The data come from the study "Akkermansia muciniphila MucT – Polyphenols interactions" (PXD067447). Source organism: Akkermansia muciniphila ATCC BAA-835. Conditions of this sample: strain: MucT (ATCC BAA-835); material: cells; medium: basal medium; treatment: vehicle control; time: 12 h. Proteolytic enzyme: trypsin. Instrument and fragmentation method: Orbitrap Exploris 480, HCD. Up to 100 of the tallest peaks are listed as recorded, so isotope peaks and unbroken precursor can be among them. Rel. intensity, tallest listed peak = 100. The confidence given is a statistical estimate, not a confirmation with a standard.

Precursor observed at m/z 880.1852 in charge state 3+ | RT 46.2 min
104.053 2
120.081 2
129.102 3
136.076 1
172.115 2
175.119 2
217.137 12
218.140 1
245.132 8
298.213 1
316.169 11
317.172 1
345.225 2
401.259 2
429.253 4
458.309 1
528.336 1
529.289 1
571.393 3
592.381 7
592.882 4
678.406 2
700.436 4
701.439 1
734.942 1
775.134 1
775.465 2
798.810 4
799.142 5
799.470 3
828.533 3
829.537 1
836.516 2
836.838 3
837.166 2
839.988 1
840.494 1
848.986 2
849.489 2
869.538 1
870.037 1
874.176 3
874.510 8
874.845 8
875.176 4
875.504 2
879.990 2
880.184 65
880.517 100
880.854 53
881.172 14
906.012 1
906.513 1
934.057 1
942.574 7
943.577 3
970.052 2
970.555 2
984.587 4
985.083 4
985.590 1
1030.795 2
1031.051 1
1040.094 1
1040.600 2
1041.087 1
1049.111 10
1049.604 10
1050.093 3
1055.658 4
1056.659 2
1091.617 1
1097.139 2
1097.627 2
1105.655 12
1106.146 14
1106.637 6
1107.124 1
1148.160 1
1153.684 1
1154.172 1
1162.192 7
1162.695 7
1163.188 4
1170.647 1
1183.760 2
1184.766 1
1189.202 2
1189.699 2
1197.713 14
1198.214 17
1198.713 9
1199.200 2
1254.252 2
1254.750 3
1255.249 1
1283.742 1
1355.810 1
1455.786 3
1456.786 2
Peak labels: 175.119 (y1 +R) | 345.225 (y3 +GL) | 458.309 (y4 +I) | 571.393 (y5 +L) | 700.436 (y6 +E) | 828.533 (y7 +K) | 942.574 (y8 +N) | 1055.658 (y9 +L) | 528.336 (y9(2+)) | 1183.760 (y10 +K) | 592.381 (y10(2+)) | 1355.810 (y12 +GD) | 678.406 (y12(2+)) | 734.942 (y13(2+) +L) | 869.538 (y15(2+) +RI) | 934.057 (y16(2+) +E) | 984.587 (y17(2+) +T) | 1049.111 (y18(2+) +E) | 1105.655 (y19(2+) +L) | 1162.192 (y20(2+) +L) | 775.134 (y20(3+)) | 1197.713 (y21(2+) +A) | 798.810 (y21(3+)) | 1254.252 (y22(2+) +L) | 245.132 (b2 +ML) | 316.169 (b3 +A) | 429.253 (b4 +L) | 529.289 (b9(2+)) | 1170.647 (b10 +I) | 1283.742 (b11 +L) | 1455.786 (b13 +GD) | 848.986 (b15(2+) +KL) | 906.012 (b16(2+) +N) | 970.052 (b17(2+) +K) | 1040.094 (y18-18(2+)) | 1040.600 (y18-17(2+)) | 1097.139 (y19-17(2+)) | 1153.684 (y20-17(2+)) | 1189.202 (y21-17(2+)) | 839.988 (b15-18(2+)) | 217.137 (a2) | 401.259 (a4) | 874.176 (precursor-18(3+)) | 874.510 (precursor-17(3+)) | 880.184 (precursor(3+)) | 298.213 (internal-LAL) | 104.053 (imm(M)) | 218.140 (a2 iso1) | 317.172 (b3 iso1) | 592.882 (y10(2+) iso1) | 701.439 (y6 iso1) | 775.465 (y20(3+) iso1) | 799.142 (y21(3+) iso1) | 799.470 (y21(3+) iso2) | 829.537 (y7 iso1) | 840.494 (b15-18(2+) iso1) | 849.489 (b15(2+) iso1) | 870.037 (y15(2+) iso1) | 874.845 (precursor-17(3+) iso1) | 875.176 (precursor-17(3+) iso2) | 875.504 (precursor-17(3+) iso3) | 880.517 (precursor(3+) iso1) | 880.854 (precursor(3+) iso2) | 906.513 (b16(2+) iso1) | 943.577 (y8 iso1) | 970.555 (b17(2+) iso1) | 985.083 (y17(2+) iso1) | 985.590 (y17(2+) iso2) | 1049.604 (y18(2+) iso1) | 1056.659 (y9 iso1) | 1162.695 (y20(2+) iso1) | 1163.188 (y20(2+) iso2) | 1184.766 (y10 iso1) | 1189.699 (y21-17(2+) iso1) | 1198.214 (y21(2+) iso1) | 1198.713 (y21(2+) iso2) | 1254.750 (y22(2+) iso1) | 1255.249 (y22(2+) iso2) | 1456.786 (b13 iso1)
Interpretation: MLALLETERILGDKLNKELIGLR, probability 99%
Monoisotopic mass: 2637.5251 Da
Explained intensity: 88%
Bonds covered: 20 of 22
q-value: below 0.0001
Protein: Capsular exopolysaccharide family (Amuc_1413, B2UKW3)
Protein's organism: Akkermansia muciniphila
Precursor neutral mass: 2637.534 Da